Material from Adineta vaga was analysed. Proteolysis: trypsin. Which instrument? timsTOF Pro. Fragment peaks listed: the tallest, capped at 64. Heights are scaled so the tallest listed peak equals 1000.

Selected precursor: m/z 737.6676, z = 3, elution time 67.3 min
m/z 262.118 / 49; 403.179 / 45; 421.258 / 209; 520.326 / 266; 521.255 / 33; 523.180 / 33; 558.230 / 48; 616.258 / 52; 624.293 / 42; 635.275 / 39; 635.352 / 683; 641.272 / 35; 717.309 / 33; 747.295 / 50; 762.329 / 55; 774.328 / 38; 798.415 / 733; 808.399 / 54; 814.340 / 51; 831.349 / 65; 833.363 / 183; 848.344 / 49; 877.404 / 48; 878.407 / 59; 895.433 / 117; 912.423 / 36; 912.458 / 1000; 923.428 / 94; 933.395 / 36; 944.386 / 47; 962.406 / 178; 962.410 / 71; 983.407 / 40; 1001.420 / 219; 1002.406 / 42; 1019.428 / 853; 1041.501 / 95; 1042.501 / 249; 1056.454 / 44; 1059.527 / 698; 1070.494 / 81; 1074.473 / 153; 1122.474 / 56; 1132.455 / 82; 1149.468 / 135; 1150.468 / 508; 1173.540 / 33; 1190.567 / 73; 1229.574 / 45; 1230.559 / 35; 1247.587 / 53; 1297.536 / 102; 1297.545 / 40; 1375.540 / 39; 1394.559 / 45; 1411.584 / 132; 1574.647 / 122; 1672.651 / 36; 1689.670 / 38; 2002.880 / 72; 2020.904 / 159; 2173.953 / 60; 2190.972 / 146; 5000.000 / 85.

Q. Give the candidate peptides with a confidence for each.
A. {"STNTKDDAEGMFNYDTFVR": "confident"}

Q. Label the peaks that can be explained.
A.
- 421.258: y3
- 762.329: b7
- 774.328: y13-NH3 2+
- 831.349: y14-H2O 2+
- 833.363: b8
- 962.406: b9
- 1001.420: b10-H2O
- 1002.406: b10-NH3
- 1019.428: b10
- 1122.474: a11
- 1132.455: b11-H2O
- 1150.468: b11
- 1297.536: b12
- 1394.559: b13-NH3
- 1411.584: b13
- 1574.647: b14
- 1672.651: b15-NH3
- 1689.670: b15